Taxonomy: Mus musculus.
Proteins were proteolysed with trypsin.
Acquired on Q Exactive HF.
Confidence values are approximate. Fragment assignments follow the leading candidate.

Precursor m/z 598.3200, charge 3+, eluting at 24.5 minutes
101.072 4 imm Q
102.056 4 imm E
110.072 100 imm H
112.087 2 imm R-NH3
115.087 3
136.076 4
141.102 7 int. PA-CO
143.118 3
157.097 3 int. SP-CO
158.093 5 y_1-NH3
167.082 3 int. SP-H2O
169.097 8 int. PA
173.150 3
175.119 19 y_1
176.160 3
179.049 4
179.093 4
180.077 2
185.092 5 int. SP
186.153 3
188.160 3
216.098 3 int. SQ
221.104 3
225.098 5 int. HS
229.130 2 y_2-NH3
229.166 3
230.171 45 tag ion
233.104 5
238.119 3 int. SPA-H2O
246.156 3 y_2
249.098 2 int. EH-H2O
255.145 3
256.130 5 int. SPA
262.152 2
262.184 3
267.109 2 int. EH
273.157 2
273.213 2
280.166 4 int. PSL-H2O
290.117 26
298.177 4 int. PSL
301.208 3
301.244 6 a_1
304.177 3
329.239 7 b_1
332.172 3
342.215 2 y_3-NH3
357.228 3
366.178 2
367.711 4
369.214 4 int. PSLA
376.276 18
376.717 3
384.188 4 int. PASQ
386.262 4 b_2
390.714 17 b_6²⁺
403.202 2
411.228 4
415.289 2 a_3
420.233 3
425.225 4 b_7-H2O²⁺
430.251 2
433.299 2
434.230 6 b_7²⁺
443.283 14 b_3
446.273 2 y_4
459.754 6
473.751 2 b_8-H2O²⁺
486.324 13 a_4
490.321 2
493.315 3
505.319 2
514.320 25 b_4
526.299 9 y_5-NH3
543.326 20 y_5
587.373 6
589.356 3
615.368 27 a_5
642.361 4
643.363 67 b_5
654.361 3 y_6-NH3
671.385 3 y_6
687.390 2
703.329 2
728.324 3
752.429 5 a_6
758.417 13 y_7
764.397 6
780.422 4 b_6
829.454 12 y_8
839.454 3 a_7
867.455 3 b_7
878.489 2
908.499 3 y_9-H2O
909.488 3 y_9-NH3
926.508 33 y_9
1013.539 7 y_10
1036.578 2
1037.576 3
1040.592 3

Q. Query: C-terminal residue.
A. Arginine, i.e. R.

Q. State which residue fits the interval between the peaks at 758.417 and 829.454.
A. The observed gap, 71.037, agrees with the residue mass of alanine (A), 71.037.

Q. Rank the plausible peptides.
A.
* (+229.16)-VGGAEHSPASQPSLAR, probability 90%

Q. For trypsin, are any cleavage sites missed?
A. Missed cleavages: none.

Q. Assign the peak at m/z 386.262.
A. The annotation at m/z 386.262 is b_2, which stands for the first 2 residues (VG), charge 1+.

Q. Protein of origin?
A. Lipase maturation factor 1 (Lmf1, Q3U3R4), residues 20 to 35.

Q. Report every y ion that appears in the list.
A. y1, y2, y4, y5, y6, y7, y8, y9 and y10.